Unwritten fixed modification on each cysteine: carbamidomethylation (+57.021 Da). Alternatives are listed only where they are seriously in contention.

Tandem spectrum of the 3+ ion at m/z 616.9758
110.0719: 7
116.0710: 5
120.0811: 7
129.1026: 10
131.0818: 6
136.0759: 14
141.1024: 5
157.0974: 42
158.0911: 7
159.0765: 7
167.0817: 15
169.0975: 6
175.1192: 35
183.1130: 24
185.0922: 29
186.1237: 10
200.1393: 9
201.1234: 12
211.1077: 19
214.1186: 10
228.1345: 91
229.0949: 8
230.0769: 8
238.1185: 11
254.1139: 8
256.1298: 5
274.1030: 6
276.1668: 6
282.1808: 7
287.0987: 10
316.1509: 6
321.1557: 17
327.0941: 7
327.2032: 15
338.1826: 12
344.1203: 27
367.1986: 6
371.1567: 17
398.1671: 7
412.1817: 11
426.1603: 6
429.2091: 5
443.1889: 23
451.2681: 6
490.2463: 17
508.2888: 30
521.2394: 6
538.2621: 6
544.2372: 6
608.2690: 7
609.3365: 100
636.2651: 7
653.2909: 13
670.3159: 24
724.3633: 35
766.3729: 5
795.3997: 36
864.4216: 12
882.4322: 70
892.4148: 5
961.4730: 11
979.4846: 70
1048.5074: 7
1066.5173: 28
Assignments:
175.1192,y1
338.1826,y2
451.2681,y3
508.2888,y4
609.3365,y5
724.3633,y6
795.3997,y7
882.4322,y8
979.4846,y9
490.2463,y9 2+
1066.5173,y10
228.1345,b2
327.2032,b3
670.3159,b7
158.0911,y1-NH3
321.1557,y2-NH3
864.4216,y8-H2O
961.4730,y9-H2O
1048.5074,y10-H2O
211.1077,b2-NH3
367.1986,b4-NH3
538.2621,b6-NH3
653.2909,b7-NH3
766.3729,b8-NH3
200.1393,a2
129.1026,int(VG-CO)
131.0818,int(SA-CO)
157.0974,int(VG)
159.0765,int(SA)
167.0817,int(SP-H2O)
183.1130,int(IS-H2O)
185.0922,int(SP)
186.1237,int(NV-CO)
201.1234,int(IS)
214.1186,int(NV)
229.0949,int(GGN)
230.0769,int(ND)
238.1185,int(PSA-H2O)
256.1298,int(PSA)
274.1030,int(SAD)
287.0987,int(GND)
316.1509,int(DIS)
344.1203,int(GGND)
371.1567,int(PSAD)
136.0759,Imm-Y
Proposed peptide: LNVGGNDISPSADTGLYR (confident)
Formula: C78H125N23O29
Calculated monoisotopic mass: 1847.9014 Da
Share of listed intensity explained: 87%
Precursor neutral mass: 1847.906 Da
Residues whose order the peaks leave open: L1-N2, G4-D7

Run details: Biological source: Arabidopsis thaliana. The protease here was trypsin. Instrument: Q Exactive Plus (fragmentation by HCD).